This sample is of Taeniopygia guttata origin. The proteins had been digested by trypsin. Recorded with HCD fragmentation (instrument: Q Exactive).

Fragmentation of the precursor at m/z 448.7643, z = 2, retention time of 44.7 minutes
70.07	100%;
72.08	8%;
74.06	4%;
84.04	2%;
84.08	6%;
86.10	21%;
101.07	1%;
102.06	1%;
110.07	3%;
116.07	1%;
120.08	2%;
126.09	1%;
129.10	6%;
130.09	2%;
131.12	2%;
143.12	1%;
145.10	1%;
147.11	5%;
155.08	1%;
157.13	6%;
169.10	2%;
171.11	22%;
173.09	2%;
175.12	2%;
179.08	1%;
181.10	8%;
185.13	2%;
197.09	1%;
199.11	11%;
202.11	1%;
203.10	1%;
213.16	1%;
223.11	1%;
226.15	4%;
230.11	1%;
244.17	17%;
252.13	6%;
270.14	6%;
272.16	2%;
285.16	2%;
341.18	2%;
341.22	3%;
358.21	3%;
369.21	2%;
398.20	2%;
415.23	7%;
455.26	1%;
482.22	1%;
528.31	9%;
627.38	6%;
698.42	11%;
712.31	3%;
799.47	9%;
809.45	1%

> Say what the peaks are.
147.11 y1, 244.17 y2, 358.21 y3, 415.23 y4, 528.31 y5, 627.38 y6, 698.42 y7, 799.47 y8, 199.11 b2, 270.14 b3, 369.21 b4, 129.10 y1-H2O, 130.09 y1-NH3, 226.15 y2-H2O, 341.18 y3-NH3, 398.20 y4-NH3, 181.10 b2-H2O, 252.13 b3-H2O, 171.11 a2, 341.22 a4, 145.10 internal-TA-CO, 155.08 internal-TA-H2O, 173.09 internal-TA, 213.16 internal-VL, 272.16 internal-TAV, 285.16 internal-LGN, 70.07 imm(P), 72.08 imm(V), 74.06 imm(T), 84.08 imm(K-NH3), 86.10 imm(L/I)

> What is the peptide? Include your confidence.
PTAVLGNPK
Confidence: 0.99

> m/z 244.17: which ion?
m/z 244.17 is y2: the last 2 residues (PK), charge 1+.

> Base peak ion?
The peak at m/z 70.07 belongs to imm(P), i.e. the immonium ion of proline.